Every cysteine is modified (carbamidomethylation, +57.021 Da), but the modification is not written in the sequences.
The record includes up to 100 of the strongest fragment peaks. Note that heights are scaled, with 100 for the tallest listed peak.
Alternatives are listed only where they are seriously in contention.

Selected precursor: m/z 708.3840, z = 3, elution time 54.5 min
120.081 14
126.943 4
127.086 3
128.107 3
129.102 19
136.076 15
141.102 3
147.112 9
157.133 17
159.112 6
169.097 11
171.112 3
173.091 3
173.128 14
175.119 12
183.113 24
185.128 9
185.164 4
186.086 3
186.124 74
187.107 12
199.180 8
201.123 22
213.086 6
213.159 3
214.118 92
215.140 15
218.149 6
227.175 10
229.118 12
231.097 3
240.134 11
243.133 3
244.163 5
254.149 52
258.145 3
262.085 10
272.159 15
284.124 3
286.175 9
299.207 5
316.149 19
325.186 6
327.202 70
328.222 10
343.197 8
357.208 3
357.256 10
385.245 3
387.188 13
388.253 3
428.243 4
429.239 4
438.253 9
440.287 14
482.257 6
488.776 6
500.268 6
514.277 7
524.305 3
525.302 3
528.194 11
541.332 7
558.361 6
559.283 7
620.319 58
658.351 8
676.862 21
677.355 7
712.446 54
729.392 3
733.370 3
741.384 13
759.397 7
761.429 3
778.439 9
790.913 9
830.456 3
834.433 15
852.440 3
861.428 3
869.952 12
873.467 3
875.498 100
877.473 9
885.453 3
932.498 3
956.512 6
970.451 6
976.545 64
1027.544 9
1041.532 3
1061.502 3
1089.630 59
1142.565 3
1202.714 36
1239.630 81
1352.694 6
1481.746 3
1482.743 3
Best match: VTAIASVELPDAEDPKNVVR 0.65 / VTALASVELPDAEDPKNVVR 0.30
Neutral mass: 2122.130 Da
Fragment matches (top candidate):
- 1239.630: y11
- 620.319: y11^2
- 712.446: y6
- 254.149: b3-18
- 183.113: b2-18
- 201.123: b2
- 676.862: y12^2
- 316.149: SVE internal
- 834.433: y15^2
- 272.159: b3
- 173.128: a2
- 387.188: ASVE internal
- 741.384: y13^2
- 869.952: y16^2
- 175.119: y1
- 528.194: PDAED internal
- 240.134: ASV-18 internal
- 286.175: TAI internal
- 790.913: y14^2
- 1027.544: y9
- 343.197: AIAS internal
- 514.277: y9^2
- 956.512: y8
- 1352.694: y12
- 244.163: a3
- 258.145: ASV internal
- 861.428: y16-17^2
- 385.245: b4
- 284.124: PDA internal
- 1482.743: y13 M+1
- 1481.746: y13
- 525.302: b6-18
- 1142.565: y10
Apparently also in the isolation window: NVIITPGYGLAVAK, charge 2, m/z 708.42; its peaks: y1 147.112, b2 214.118, y2 218.149, b3 327.202, y4 388.253, b4 440.287, b5 541.332, y6 558.361, y8 778.439, y9 875.498, y10 976.545, y11 1089.630, y12 1202.714

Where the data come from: Taxonomy: Stylophora pistillata. The study asks how two pocilloporid corals, Stylophora pistillata and Pocillopora damicornis, adjust their proteomes to ocean acidification. Colonies were kept for about two months in seawater at control (~480 ppm), moderate (~940 ppm) or high (~2800 ppm) pCO2, and whole-body tissue was analysed by label-free quantitative proteomics with three or more replicates per species and treatment. Recorded for this sample: material: whole body tissue; treatment: seawater pCO2 ~940 ppm; time: 62 days; medium: seawater at 28 C; method: Q Exactive HF, label-free. For digestion, trypsin was used. Fragmentation type: HCD.